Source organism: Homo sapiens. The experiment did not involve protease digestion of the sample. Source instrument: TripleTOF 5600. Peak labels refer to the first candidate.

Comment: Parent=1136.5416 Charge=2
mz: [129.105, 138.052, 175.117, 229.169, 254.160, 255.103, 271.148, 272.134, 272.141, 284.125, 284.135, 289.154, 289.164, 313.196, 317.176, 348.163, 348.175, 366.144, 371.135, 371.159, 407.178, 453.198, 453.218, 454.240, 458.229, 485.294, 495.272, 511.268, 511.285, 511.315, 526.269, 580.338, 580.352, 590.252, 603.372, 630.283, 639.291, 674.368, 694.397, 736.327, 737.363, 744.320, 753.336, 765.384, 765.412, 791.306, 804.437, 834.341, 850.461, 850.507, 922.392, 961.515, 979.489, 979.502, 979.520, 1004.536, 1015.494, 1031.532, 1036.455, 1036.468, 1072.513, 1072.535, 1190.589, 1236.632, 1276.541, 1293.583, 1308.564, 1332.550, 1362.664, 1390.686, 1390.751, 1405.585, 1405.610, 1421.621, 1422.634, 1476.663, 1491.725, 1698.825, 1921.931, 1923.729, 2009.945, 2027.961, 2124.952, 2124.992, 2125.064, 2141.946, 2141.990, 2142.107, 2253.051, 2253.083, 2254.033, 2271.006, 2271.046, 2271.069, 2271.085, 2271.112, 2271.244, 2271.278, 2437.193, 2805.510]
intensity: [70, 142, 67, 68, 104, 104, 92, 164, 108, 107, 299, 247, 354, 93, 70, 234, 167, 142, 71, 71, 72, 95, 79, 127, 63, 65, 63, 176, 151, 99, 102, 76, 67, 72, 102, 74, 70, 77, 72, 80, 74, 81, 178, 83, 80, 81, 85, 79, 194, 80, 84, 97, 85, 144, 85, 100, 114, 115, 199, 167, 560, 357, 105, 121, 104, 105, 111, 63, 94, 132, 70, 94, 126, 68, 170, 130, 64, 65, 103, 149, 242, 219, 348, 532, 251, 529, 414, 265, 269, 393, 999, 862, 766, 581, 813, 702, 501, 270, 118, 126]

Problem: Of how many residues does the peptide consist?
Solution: Its length is 18 residues.

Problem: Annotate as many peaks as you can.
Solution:
y2-H2O 271.148
y2-NH3 272.134
y2 289.164
b4 454.240
y4 590.252
y5-NH3 736.327
b6 737.363
y5 753.336
b7 850.461
b8-H2O 961.515
b8 979.502
y8 1036.455
b10 1236.632
y10-NH3 1276.541
b12 1390.686
y11-NH3 1405.585
y11 1422.634
y16-H2O 2027.961
y17-H2O 2124.992

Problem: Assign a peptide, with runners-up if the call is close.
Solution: EPRAPWIEQEGPEYWDRN
ID confidence: 0.99

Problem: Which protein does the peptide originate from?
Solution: HLA class I histocompatibility antigen, B alpha chain (HLA-B, P01889), residues 70 to 87.

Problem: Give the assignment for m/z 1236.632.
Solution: The peak at m/z 1236.632 is b10: the first 10 residues (EPRAPWIEQE), charge 1+.